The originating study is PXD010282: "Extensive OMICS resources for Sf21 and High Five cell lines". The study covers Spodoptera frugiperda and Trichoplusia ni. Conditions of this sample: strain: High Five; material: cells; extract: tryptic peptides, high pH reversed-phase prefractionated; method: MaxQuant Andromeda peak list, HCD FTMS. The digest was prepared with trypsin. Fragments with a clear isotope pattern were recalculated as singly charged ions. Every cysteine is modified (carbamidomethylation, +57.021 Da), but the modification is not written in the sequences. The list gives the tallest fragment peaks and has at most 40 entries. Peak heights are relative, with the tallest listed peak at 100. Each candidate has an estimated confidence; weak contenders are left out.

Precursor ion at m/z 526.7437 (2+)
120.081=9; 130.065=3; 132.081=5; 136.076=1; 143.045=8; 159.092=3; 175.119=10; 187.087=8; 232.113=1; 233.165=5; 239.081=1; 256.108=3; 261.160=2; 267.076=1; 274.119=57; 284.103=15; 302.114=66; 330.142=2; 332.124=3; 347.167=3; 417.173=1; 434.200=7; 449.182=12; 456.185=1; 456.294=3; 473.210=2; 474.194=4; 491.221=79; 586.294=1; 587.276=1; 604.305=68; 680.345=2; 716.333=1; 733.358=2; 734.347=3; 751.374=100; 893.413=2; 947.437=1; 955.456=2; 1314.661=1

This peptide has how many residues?
Its length is 9 residues.

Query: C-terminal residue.
Arginine, symbol R.

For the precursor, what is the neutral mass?
1051.473 Da, which is the difference m/z − 1.00728 multiplied by 2.

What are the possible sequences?
DWFLGSGDR [high]

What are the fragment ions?
120.081 = imm. F; 159.092 = imm. W; 175.119 = y1; 233.165 = int(FL-CO); 261.160 = int(FL); 274.119 = a2; 284.103 = b2-H2O; 302.114 = b2; 330.142 = y3-NH3; 347.167 = y3; 417.173 = y4-NH3; 434.200 = y4; 449.182 = b3; 473.210 = y5-H2O; 474.194 = y5-NH3; 491.221 = y5; 586.294 = y6-H2O; 587.276 = y6-NH3; 604.305 = y6; 733.358 = y7-H2O; 734.347 = y7-NH3; 751.374 = y7

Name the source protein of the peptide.
Malate dehydrogenase (SFRICE_009649, A0A2H1WV70, Spodoptera frugiperda), residues 260 to 268; the same sequence is also encoded elsewhere (other genes: 2).